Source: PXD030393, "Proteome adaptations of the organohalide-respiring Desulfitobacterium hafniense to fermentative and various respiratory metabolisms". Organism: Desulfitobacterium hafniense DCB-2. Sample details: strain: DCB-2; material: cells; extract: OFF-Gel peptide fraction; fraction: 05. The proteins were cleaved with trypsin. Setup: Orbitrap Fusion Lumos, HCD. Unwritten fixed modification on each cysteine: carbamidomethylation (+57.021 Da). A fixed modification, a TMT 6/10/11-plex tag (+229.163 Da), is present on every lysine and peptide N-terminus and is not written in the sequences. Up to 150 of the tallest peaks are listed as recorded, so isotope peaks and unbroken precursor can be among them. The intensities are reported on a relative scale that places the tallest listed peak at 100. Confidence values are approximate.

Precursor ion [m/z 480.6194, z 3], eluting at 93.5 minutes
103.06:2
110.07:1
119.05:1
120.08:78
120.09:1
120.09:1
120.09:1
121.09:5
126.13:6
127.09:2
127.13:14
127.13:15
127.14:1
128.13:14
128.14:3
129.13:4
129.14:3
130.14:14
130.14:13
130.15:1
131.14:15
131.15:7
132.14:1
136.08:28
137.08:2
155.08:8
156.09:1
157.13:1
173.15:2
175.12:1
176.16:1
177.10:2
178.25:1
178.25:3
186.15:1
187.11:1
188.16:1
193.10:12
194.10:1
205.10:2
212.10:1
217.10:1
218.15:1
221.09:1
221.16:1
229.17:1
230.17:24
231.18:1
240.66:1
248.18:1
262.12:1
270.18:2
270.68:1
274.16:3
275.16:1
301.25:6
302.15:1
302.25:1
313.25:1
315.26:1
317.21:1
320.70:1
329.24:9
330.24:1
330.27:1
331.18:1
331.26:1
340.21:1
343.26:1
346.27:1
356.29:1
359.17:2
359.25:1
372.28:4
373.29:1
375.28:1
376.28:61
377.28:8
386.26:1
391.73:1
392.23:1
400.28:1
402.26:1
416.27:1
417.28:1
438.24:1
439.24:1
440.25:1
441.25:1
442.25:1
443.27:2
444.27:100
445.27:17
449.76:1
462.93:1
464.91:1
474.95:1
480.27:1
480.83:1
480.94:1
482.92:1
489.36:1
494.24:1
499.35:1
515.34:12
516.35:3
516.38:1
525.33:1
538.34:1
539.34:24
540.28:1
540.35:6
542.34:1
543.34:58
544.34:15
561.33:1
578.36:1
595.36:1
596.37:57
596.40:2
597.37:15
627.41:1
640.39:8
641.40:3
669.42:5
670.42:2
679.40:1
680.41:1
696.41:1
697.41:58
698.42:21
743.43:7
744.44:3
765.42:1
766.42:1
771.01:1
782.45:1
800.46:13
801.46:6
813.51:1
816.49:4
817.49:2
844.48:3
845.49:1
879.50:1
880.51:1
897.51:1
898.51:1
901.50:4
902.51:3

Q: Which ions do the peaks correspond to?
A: y1 +K at 376.28 | y2 +Y at 539.34 | y2²⁺ at 270.18 | y3 +G at 596.37 | y4 +F at 743.43 | y5 +G at 800.46 | y6 +P at 897.51 | b1 +V at 329.24 | b2 +D at 444.27 | b3 +V at 543.34 | b4 +P at 640.39 | b5 +G at 697.41 | b6 +F at 844.48 | b7 +G at 901.50 | y1-NH3 at 359.25 | y3-H2O at 578.36 | b3-H2O at 525.33 | b5-H2O at 679.40 | a1 at 301.25 | a2 at 416.27 | a3 at 515.34 | a5 at 669.42 | a6 at 816.49 | int. PG-CO at 127.09 | int. PG at 155.08 | int. GF-CO at 177.10 | int. GY-CO at 193.10 | int. GF at 205.10 | int. GY at 221.09 | int. GFG at 262.12 | int. PGF at 302.15 | int. PGFG at 359.17 | imm(F) at 120.08 | imm(Y) at 136.08 | cleaved tag at 230.17 | reporter at 126.13 | reporter at 127.13 | reporter at 127.13 | reporter at 127.14 | reporter at 128.13 | reporter at 128.14 | reporter at 129.13 | reporter at 129.14 | reporter at 130.14 | reporter at 130.14 | reporter at 130.15 | reporter at 131.14 | reporter at 131.15 | reporter M+1 at 132.14 | imm(Y) M+1 at 137.08 | int. PG M+1 at 156.09 | int. GY-CO M+1 at 194.10 | cleaved tag M+1 at 231.18 | y2²⁺ M+1 at 270.68 | a1 M+1 at 302.25 | b1 M+1 at 330.24 | y1 M+1 at 377.28 | a2 M+1 at 417.28 | b2 M+1 at 445.27 | a3 M+1 at 516.35 | y2 M+1 at 540.35 | b3 M+1 at 544.34 | y3 M+1 at 597.37 | b4 M+1 at 641.40 | a5 M+1 at 670.42 | b5 M+1 at 698.42 | y4 M+1 at 744.44 | y5 M+1 at 801.46 | a6 M+1 at 817.49 | b6 M+1 at 845.49 | y6 M+1 at 898.51 | b7 M+1 at 902.51

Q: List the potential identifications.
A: VDVPGFGYK
Estimated probability: 99%
Could also be: none

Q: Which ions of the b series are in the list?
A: b1, b2, b3, b4, b5, b6 and b7.

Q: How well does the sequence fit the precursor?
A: Error +9.6 ppm vs. calculated m/z 480.6148.

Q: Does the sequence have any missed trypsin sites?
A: No site was missed.

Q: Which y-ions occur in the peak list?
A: y1, y2, y3, y4, y5 and y6.